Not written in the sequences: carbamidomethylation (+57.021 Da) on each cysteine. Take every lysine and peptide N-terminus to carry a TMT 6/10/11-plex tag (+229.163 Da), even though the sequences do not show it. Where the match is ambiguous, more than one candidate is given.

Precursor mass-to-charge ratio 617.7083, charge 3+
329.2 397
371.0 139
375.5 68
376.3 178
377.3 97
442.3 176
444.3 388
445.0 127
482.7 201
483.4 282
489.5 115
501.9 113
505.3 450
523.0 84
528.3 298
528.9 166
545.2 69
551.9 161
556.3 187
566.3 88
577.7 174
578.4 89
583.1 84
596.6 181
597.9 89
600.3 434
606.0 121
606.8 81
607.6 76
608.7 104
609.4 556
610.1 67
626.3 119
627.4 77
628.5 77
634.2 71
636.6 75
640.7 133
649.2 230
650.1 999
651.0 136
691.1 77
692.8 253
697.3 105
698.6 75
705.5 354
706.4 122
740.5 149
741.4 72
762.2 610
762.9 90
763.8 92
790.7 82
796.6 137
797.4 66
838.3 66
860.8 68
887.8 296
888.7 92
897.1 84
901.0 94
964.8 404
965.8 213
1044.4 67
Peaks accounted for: 442.3 y4, 626.3 y6 +AL, 697.3 y7 +A, 796.6 y8 +V, 964.8 y10 +PA, 482.7 y10²⁺, 556.3 y11²⁺ +M(+15.99), 740.5 b5, 444.3 b6²⁺ +M(+15.99), 528.3 b8²⁺ +PA, 649.2 b11²⁺ +VAA, 790.7 b14²⁺ +LLG, 329.2 y3 or b1, 609.4 b4-H2O or y6-NH3, 762.2 y15²⁺ or b13²⁺, 741.4 b5 13C, 797.4 y8 13C, 965.8 y10 13C
Sequence: VNALLM(+15.99)PAVAALLGPR - 99%
Theoretical neutral mass: 1850.1015 Da; Mass error: +0.9 ppm; Intensity explained: 38%; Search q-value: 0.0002; From protein: glutamine--tRNA ligase (PAPYR_2615, A0ABQ8URK0); Organism: Paratrimastix pyriformis; Measured neutral mass: 1850.103 Da; Order taken from the database: V1-L5, P7-A8, L13-G14, P15-R16

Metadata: In terms of species, the sample is from Paratrimastix pyriformis. Protease: trypsin. The instrument in this experiment was Orbitrap Fusion; ions were fragmented by CID. Fragment tolerance: 0.5 m/z.